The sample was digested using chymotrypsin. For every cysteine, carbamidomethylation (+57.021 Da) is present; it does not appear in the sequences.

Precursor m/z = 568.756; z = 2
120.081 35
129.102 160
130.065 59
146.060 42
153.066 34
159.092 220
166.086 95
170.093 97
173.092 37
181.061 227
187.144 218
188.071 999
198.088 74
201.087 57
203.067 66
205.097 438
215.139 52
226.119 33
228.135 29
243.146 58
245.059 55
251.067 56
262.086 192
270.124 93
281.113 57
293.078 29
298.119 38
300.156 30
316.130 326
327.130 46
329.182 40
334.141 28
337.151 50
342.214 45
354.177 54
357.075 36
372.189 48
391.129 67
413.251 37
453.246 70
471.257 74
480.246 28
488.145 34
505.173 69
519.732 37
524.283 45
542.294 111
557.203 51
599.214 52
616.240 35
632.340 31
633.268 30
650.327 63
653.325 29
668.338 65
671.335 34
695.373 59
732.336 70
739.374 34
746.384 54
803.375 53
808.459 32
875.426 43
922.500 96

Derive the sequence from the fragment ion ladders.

A neutral mass of 1135.497 Da follows from the precursor at m/z 568.756 with charge 2+.

Take water plus a proton (19.018) as the start and read the y series from the C-terminus:
y1 205.097: +186.079 = W
y2 334.141: +129.044 = E
y? 632.340: +298.199 = an unassigned stretch
y? 746.384: +114.044 = N
y? 875.426: +129.042 = E
Beyond the last y ion, up to the whole peptide (MH+): 261.08 = a mass that would fit C(+57.02) + T, or M(+15.99) + N

Reading the b ions from the N-terminus, with a proton (1.007) as the start:
b2 262.086: +261.079 = a mass that would fit C(+57.02) + T, or M(+15.99) + N
b3 391.129: +129.043 = E
b4 505.173: +114.044 = N
b5 633.268: +128.095 = K
b6 732.336: +99.068 = V
b7 803.375: +71.039 = A
From the last b ion to the whole peptide (MH+, less water): 315.12 = a mass that would fit E + W

Sequence with mass gaps: <261.079>ENKVAEW.

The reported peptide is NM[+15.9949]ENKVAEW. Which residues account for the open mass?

261.079 = NM[+15.9949] (calculated 261.078)
The peptide's calculated mass is 1135.497 Da.

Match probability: 99%
Peaks accounted for: 205.097 is y1, 334.141 is y2, 632.340 is y5, 746.384 is y6, 875.426 is y7, 262.086 is b2, 391.129 is b3, 505.173 is b4, 633.268 is b5, 732.336 is b6, 803.375 is b7, 316.130 is y2-H2O, 198.088 is b2-CH4SO, 245.059 is b2-NH3, 327.130 is b3-CH4SO, 488.145 is b4-NH3, 616.240 is b5-NH3, 668.338 is b6-CH4SO, 739.374 is b7-CH4SO, 300.156 is int(VAE), 342.214 is int(NKV), 354.177 is int(ENK-H2O), 372.189 is int(ENK), 413.251 is int(NKVA), 471.257 is int(ENKV), 159.092 is imm. W